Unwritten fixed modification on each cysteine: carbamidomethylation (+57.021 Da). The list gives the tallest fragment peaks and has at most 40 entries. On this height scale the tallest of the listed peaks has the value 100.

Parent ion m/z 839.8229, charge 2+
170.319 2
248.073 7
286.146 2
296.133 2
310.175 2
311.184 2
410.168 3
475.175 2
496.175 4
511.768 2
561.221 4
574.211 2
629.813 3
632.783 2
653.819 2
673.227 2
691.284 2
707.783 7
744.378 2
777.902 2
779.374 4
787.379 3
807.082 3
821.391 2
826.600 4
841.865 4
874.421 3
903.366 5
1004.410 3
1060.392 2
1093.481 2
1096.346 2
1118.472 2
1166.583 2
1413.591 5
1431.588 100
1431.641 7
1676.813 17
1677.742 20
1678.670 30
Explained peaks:
m/z 310.175: y2
m/z 903.366: y6
m/z 1004.410: y7
m/z 1118.472: y8
m/z 1431.588: y11
m/z 248.073: b2
m/z 1096.346: b9
m/z 1413.591: y11-H2O
m/z 707.783: y11-NH3^2+
Plausible peptides:
1) SCPESNTCCCLYK | 70%
Precursor neutral mass: 1677.631 Da

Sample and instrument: Sample organism: Arabidopsis thaliana. Sample conditions: material: seedlings; time: 10 days; extract: anti-GFP immunoprecipitation. Protein digestion was performed with trypsin. Acquisition details: instrument timsTOF Pro, fragmentation CID.